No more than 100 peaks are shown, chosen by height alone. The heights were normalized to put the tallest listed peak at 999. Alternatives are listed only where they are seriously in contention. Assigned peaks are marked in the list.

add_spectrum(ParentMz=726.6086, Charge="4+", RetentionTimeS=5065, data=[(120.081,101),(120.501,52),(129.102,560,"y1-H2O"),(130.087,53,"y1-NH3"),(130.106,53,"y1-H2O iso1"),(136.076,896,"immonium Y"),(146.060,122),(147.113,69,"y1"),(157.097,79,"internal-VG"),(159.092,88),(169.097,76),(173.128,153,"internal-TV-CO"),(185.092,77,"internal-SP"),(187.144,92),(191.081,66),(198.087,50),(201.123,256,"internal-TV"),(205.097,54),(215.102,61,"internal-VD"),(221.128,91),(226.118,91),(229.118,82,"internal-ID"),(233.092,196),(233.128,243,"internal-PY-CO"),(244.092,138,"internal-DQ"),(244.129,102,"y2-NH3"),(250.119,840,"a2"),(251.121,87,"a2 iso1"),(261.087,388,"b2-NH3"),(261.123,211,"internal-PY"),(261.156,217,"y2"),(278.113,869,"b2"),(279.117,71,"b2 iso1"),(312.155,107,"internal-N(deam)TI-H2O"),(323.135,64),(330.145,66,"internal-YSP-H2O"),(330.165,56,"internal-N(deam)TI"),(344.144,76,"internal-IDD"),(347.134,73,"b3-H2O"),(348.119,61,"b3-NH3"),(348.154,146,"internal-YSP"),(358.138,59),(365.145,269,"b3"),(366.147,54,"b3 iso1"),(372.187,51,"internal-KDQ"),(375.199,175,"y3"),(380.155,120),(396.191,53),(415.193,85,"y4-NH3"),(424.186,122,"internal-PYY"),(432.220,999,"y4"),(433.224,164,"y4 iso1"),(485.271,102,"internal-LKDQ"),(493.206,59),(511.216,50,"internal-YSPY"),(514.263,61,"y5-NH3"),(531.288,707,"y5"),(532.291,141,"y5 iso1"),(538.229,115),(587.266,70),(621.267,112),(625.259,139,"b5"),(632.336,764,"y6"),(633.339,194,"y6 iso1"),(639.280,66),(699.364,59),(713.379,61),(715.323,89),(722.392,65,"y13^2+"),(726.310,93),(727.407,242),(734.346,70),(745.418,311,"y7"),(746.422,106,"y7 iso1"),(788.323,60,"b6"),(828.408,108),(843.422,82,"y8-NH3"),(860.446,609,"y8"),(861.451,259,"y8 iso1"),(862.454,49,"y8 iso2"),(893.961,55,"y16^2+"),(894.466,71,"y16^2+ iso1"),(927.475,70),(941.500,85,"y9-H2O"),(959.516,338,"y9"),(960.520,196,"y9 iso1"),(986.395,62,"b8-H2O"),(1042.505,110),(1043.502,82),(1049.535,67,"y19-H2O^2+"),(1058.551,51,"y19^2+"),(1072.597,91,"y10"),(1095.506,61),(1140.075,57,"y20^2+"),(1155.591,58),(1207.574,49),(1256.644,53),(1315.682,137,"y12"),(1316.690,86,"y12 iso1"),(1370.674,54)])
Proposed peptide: NYSPYYN(deam)TIDDLKDQIVDLTVGNNK - 0.50; or NYSPYYNTIDDLKDQIVDLTVGNNK at M+1 - 0.45
Either deamidation, or the instrument picked a heavier isotope.
Protein match: Keratin, type I cytoskeletal 9 (KRT9, P35527)
Position in protein: 200-224
Species: Homo sapiens

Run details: The sample comes from Homo sapiens. Recorded for this sample: strain: BT-549; material: cells (chromatin lysate); health: triple-negative breast cancer; medium: RPMI 1640 with 10% FBS; treatment: anti-FOXC1 pull-down; extract: RIME immunoprecipitation, on-bead tryptic digest. Protein digestion was performed with trypsin. Run on Q Exactive HF, fragmented with HCD.